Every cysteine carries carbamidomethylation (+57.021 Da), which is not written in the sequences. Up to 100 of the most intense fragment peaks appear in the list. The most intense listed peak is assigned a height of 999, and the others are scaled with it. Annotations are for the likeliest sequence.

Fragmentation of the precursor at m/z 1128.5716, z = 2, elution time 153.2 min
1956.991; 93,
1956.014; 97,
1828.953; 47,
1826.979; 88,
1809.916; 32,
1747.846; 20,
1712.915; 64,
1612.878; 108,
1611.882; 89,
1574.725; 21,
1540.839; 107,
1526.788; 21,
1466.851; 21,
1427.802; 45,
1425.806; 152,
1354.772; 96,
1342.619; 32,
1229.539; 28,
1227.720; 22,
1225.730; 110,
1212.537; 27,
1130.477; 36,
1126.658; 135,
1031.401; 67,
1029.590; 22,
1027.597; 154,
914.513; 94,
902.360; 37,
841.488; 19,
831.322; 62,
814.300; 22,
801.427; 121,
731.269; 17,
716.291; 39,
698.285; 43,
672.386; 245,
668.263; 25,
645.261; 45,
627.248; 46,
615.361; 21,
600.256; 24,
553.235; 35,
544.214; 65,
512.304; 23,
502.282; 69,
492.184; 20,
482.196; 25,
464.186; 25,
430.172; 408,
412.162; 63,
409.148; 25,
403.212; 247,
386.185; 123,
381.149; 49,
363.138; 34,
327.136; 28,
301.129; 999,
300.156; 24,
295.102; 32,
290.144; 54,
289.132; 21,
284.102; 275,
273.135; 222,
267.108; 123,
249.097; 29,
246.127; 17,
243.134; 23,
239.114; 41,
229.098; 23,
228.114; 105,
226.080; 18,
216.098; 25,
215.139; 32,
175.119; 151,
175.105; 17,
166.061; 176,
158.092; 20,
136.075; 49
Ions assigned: 175.119 [y1 +R], 403.212 [y3 +PM], 502.282 [y4 +V], 615.361 [y5 +L], 672.386 [y6 +G], 801.427 [y7 +E], 914.513 [y8 +I], 1027.597 [y9 +L], 1126.658 [y10 +V], 1225.730 [y11 +V], 1354.772 [y12 +E], 1425.806 [y13 +A], 1540.839 [y14 +D], 1611.882 [y15 +A], 1712.915 [y16 +T], 1826.979 [y17 +N], 1956.014 [y18 +E], 301.129 [b2 +YH], 430.172 [b3 +E], 544.214 [b4 +N], 645.261 [b5 +T], 716.291 [b6 +A], 831.322 [b7 +D], 902.360 [b8 +A], 1031.401 [b9 +E], 1130.477 [b10 +V], 1229.539 [b11 +V], 1342.619 [b12 +L], 158.092 [y1-NH3], 289.132 [y2-NH3], 386.185 [y3-NH3], 1809.916 [y17-NH3], 412.162 [b3-H2O], 627.248 [b5-H2O], 698.285 [b6-H2O], 814.300 [b7-NH3], 273.135 [a2], 215.139 [internal IE-CO], 216.098 [internal NT], 229.098 [internal PM], 239.114 [internal HE-CO], 243.134 [internal IE], 249.097 [internal HE-H2O], 267.108 [internal HE], 300.156 [internal AEV], 363.138 [internal HEN-H2O], 381.149 [internal HEN], 482.196 [internal HENT], 136.075 [Y immonium], 1612.878 [y15 iso1]
Proposed sequence: YHENTADAEVVLIEGLVPMR [confident, 99%]
PTMs: none
Chemical formula: C99H158N26O32S
Error: +1.3 ppm
Bond coverage: 17 of 19
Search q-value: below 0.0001
Protein: Phosphate acetyltransferase (pta, B4EZE0)
Precursor neutral mass: 2255.129 Da

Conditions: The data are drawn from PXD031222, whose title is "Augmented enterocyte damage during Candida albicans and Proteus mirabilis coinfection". Organisms in this study: Candida albicans and Proteus mirabilis HI4320. Sample conditions: strain: HI4320; medium: KBM cell culture medium; treatment: none (unconditioned medium); time: 5 h. The sample was digested using trypsin. Acquired on Q Exactive HF.